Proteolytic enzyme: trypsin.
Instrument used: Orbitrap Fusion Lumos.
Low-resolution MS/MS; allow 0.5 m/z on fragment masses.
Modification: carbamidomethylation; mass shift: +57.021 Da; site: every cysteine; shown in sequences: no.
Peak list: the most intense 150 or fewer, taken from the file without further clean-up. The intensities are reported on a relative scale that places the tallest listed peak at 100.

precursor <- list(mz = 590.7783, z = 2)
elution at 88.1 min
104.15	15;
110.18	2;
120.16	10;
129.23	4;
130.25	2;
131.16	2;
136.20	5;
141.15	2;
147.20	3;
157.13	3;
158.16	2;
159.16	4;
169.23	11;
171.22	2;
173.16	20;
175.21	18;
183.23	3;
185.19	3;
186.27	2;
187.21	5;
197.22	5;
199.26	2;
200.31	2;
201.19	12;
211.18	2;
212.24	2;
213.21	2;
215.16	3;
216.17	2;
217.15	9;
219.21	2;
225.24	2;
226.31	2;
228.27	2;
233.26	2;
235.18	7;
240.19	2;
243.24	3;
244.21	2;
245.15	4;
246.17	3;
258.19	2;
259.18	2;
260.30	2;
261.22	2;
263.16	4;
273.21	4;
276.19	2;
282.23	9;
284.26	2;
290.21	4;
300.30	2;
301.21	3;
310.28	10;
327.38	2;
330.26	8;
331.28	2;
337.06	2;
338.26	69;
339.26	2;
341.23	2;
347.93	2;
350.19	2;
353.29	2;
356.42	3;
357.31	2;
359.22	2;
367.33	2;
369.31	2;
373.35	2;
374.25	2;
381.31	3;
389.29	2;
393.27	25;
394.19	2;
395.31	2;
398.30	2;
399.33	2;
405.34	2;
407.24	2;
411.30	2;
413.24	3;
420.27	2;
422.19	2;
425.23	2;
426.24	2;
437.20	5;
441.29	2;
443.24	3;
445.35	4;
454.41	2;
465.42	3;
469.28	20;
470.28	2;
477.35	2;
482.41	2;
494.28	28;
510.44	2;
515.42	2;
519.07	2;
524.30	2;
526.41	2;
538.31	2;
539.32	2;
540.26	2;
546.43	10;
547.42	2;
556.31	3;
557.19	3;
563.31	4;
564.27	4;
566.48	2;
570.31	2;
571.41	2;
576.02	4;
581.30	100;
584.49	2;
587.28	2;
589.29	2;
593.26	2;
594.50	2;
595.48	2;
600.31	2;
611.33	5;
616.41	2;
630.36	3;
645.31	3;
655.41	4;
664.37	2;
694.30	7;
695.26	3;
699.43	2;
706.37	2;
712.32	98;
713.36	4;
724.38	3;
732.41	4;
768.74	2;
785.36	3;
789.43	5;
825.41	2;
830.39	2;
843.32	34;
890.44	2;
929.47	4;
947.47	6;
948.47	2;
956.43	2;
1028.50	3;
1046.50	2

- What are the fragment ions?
  175.21 y1; 290.21 y2; 437.20 y3; 494.28 y4; 581.30 y5; 712.32 y6; 843.32 y7; 956.43 y8; 225.24 b2; 338.26 b3; 469.28 b4; 157.13 y1-H2O; 563.31 y5-H2O; 282.23 y5-H2O++; 694.30 y6-H2O; 825.41 y7-H2O; 197.22 a2; 310.28 a3; 104.15 M immonium; 120.16 F immonium; 470.28 b4 isotope; 713.36 y6 isotope

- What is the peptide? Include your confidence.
  - [Gln->pyro-Glu]-QLLMMSGFDR (0.99)

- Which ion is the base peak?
  m/z 581.30 is due to y5, that is, the last 5 residues (SGFDR), charge 1+.

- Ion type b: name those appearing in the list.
  b2, b3 and b4.